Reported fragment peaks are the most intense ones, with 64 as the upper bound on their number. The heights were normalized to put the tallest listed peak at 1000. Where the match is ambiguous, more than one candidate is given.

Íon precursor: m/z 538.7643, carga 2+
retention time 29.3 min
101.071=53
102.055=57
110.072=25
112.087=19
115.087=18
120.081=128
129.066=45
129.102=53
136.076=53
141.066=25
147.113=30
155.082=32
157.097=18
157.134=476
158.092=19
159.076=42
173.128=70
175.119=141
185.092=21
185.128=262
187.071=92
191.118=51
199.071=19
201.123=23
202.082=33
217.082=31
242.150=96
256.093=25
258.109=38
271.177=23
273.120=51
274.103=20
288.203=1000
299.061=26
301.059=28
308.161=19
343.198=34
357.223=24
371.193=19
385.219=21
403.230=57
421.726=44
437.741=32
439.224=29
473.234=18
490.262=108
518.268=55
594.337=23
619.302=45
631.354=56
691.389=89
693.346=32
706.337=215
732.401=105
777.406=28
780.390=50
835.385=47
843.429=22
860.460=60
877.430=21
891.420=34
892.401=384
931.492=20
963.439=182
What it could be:
1. LAGESESN[Deamidated]LR - near certain
Modified residues: deamidation on N8
Formula: C43H73N13O19
Calculated mass: 1075.5146 Da
Matched intensity: 72%
Cleavages seen: 9 of 9
Annotation: 175.119 is y1+, 288.203 is y2+, 403.230 is y3+, 490.262 is y4+, 619.302 is y5+, 706.337 is y6+, 835.385 is y7+, 892.401 is y8+, 963.439 is y9+, 185.128 is b2+, 242.150 is b3+, 371.193 is b4+, 158.092 is y1-NH3+, 271.177 is y2-NH3+, 385.219 is y3-H2O+, 473.234 is y4-NH3+, 157.134 is a2+, 343.198 is a4+, 101.071 is int(AG-CO), 129.066 is int(AG), 159.076 is int(GE-CO), 187.071 is int(GE), 199.071 is int(ES-H2O), 217.082 is int(ES), 256.093 is int(GES-H2O), 258.109 is int(AGE), 274.103 is int(GES), 102.055 is E immonium, 112.087 is R-NH3 immonium

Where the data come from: Taxon: Drosophila melanogaster. Protein digestion was performed with trypsin. Instrument: Q Exactive (fragmentation by HCD).